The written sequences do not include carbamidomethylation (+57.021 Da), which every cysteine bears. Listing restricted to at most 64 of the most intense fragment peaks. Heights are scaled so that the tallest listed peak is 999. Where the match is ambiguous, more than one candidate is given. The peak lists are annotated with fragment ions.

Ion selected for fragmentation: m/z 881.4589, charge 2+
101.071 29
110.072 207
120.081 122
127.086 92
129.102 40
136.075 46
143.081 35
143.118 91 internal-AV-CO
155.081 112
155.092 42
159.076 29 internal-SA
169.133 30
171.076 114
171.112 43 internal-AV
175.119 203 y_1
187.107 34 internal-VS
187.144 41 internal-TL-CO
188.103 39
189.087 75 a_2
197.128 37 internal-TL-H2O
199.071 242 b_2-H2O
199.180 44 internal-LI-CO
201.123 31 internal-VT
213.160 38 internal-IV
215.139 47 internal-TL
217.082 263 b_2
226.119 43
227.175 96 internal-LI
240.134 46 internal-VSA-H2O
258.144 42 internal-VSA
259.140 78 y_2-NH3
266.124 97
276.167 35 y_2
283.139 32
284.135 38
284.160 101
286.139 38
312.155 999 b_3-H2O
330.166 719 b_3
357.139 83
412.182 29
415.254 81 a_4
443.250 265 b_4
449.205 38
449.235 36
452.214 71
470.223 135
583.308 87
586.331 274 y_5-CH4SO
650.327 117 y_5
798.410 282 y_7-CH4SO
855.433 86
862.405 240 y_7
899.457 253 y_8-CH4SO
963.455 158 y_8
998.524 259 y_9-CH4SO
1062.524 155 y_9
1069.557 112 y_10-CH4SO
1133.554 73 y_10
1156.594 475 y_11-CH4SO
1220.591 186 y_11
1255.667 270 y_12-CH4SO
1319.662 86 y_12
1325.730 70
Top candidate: DTLIVSAVTPDLNM[Oxidation]TR
How sure: 99%
Modifications: oxidation on M14 | Calculated monoisotopic mass: 1760.8979 Da | Error: +3.1 ppm | Bonds covered: 11 of 15 | Neutral mass: 1760.903 Da

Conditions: Digestion enzyme: trypsin. Spectrometer: Q Exactive.